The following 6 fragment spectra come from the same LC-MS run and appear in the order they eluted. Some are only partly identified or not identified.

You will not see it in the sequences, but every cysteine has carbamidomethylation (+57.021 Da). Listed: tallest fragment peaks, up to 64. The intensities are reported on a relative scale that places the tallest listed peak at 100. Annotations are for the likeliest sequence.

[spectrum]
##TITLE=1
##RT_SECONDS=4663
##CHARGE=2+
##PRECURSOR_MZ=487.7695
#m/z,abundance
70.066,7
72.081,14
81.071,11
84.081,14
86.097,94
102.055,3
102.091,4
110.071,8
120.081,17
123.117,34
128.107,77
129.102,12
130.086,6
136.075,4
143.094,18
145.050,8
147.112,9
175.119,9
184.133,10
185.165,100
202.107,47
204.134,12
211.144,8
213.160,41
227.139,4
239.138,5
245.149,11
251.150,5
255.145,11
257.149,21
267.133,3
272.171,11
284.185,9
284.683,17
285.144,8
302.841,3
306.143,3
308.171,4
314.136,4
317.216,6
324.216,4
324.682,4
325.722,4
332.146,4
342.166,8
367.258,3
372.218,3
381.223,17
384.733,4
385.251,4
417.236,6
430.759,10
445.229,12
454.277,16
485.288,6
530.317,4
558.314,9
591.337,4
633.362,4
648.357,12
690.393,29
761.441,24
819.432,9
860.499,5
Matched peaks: y1 +R (175.119); y2 +P (272.171); y3 +L (385.251); y6 +GFT (690.393); y7 +E (819.432); b2 +[+42.0106]-LE (285.144); b3 +G (342.166); y2-NH3 (255.145); b2-H2O (267.133); a1 (128.107); a2 (257.149); internal-GFT (306.143); immonium P (70.066); immonium L/I (86.097); immonium E (102.055); immonium F (120.081)
Proposed peptide: [+42.0106]-LEGFTLPR
Confidence: moderate

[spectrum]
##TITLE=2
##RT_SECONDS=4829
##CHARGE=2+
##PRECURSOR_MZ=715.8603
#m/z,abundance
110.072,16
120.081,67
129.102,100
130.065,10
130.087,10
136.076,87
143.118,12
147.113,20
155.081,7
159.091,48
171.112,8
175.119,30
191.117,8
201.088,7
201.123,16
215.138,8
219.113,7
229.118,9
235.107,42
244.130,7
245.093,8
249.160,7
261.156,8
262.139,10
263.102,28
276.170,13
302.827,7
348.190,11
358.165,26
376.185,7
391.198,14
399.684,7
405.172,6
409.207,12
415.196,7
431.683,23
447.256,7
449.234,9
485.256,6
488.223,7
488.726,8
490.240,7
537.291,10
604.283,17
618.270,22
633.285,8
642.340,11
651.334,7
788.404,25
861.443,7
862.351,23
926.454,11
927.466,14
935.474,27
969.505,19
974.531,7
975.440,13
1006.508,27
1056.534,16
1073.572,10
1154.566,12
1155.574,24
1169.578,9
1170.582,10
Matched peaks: y1 +K (147.113); y2 +D (262.139); y3 +F (409.207); y5 +EI (651.334); b2 +FK (276.170); b3 +D (391.198); b9 (1169.578); y1-H2O (129.102); y1-NH3 (130.087); y2-H2O (244.130); immonium F (120.081); b9 13C (1170.582)
Proposed peptide: FKDIFQ[+0.9840]EIFDK
Confidence: moderate
Alternative assignments: FKDIFQEIFDK picked at isotope +1 - very low

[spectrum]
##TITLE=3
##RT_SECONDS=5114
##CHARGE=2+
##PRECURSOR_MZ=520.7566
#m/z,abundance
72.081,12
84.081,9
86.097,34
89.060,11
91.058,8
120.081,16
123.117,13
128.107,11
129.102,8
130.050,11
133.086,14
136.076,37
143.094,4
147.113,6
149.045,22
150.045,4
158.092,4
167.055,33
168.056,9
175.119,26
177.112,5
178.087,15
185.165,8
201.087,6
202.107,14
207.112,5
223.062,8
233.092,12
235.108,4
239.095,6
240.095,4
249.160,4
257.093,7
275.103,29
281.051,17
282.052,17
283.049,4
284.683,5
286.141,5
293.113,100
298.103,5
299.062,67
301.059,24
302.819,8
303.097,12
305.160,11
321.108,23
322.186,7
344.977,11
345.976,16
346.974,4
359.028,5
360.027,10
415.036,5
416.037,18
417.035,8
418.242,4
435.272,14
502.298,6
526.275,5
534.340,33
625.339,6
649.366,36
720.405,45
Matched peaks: y1 +R (175.119); y2 +F (322.186); y3 +L (435.272); y4 +V (534.340); y5 +D (649.366); y6 +A (720.405); b2 +[+42.0106]-DY (321.108); y1-NH3 (158.092); y2-NH3 (305.160); y3-NH3 (418.242); b2-H2O (303.097); a1 (130.050); a2 (293.113); internal-YA-CO (207.112); internal-YA (235.108); internal-ADV (286.141); immonium V (72.081); immonium L/I (86.097); immonium F (120.081); immonium Y (136.076)
Proposed peptide: [+42.0106]-DYADVLFR
Confidence: moderate

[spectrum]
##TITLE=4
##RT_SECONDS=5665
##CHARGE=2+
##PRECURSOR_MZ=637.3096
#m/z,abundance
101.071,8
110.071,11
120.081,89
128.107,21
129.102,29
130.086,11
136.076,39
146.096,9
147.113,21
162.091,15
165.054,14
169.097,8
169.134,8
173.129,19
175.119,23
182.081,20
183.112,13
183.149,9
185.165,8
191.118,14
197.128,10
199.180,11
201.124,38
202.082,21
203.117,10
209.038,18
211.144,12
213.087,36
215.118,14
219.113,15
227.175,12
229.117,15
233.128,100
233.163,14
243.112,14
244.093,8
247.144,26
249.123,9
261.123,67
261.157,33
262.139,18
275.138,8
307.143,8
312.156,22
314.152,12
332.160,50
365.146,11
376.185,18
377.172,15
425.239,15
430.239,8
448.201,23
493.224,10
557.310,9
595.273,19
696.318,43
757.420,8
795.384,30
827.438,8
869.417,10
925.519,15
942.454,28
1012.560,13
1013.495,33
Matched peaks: y1 +K (147.113); y2 +D (262.139); y3 +D (377.172); y4 +A (448.201); y5 +F (595.273); y6 +T (696.318); y7 +V (795.384); y8 +F (942.454); y9 +A (1013.495); b2 +[+42.0106]-AF (261.123); b3 +A (332.160); y1-H2O (129.102); y1-NH3 (130.086); b2-H2O (243.112); b3-H2O (314.152); a2 (233.128); internal-VT-CO (173.129); internal-VT-H2O (183.112); internal-FA-CO (191.118); internal-VT (201.124); internal-FA (219.113); internal-FV (247.144); internal-TF (249.123); immonium F (120.081)
Proposed peptide: [+42.0106]-AFAFVTFADDK
Confidence: moderate

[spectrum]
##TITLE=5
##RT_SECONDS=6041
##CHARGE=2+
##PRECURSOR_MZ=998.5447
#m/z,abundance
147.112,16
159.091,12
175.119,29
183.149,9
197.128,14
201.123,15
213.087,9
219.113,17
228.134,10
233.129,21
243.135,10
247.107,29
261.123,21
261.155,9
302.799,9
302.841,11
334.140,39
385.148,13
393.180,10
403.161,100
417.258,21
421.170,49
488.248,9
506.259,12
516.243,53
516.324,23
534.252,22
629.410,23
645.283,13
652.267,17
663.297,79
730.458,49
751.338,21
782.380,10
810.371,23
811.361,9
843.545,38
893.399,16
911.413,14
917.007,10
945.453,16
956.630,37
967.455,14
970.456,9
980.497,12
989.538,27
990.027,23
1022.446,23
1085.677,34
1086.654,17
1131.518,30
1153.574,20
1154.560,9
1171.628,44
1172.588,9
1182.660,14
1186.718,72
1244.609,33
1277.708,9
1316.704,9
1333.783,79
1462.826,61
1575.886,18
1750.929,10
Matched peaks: y1 +K (147.112); y3 +NR (417.258); y4 +V (516.324); y5 +L (629.410); y6 +T (730.458); y7 +L (843.545); y8 +L (956.630); y9 +E (1085.677); y10 +T (1186.718); y11 +F (1333.783); y12 +E (1462.826); y13 +L (1575.886); b2 +[+26.0157]-YG (247.107); b3 +S (334.140); b4 +S (421.170); b5 +L (534.252); b6 +E (663.297); b7 +F (810.371); b8 +T (911.413); b4-H2O (403.161); b5-H2O (516.243); b6-H2O (645.283); b8-H2O (893.399); b9-H2O (1022.446); a2 (219.113); a4 (393.180); a5 (506.259); parent-H2O++ (989.538); parent-NH3++ (990.027); internal-SL (201.123); internal-LE (243.135)
Proposed peptide: [+26.0157]-YGSSLEFTELLTLVNRK
Confidence: high
Precursor error: +3.6 ppm | Protein: Caspase-6 (Casp6, O08738)

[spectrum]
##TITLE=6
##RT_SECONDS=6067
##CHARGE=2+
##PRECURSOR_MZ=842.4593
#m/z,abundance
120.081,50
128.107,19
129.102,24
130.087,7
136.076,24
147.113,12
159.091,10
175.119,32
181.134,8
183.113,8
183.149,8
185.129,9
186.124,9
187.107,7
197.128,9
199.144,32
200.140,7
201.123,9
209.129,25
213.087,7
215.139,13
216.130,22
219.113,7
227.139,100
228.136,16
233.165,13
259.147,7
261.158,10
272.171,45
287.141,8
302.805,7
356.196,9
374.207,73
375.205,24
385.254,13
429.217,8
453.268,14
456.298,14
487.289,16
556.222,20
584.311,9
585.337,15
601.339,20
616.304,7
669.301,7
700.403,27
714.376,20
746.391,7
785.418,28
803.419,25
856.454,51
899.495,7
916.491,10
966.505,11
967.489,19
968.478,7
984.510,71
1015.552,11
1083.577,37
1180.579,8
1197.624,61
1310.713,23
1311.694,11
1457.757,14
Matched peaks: y1 +R (175.119); y2 +P (272.171); y3 +L (385.254); y4 +A (456.298); y5 +E (585.337); y6 +E (714.376); y7 +A (785.418); y8 +A (856.454); y9 +Q (984.510); y10 +V (1083.577); y11 +N (1197.624); y12 +L (1310.713); y13 +F (1457.757); b2 +[+42.0106]-LA (227.139); b3 +F (374.207); b4 +L (487.289); b5 +N (601.339); b6 +V (700.403); b8 +QA (899.495); y9-H2O (966.505); y9-NH3 (967.489); y11-NH3 (1180.579); b2-H2O (209.129); b3-H2O (356.196); b5-NH3 (584.311); a1 (128.107); a2 (199.144); internal-AL (185.129); internal-LN-CO (200.140); internal-AF (219.113); internal-LN (228.136); internal-FL-CO (233.165); internal-FL (261.158); internal-FLN (375.205); immonium F (120.081)
Proposed peptide: [+42.0106]-LAFLNVQAAEEALPR
Confidence: moderate

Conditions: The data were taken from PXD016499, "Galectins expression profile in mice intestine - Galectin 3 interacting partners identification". organism=Mus musculus. Enzyme: trypsin. Dissociation method: HCD.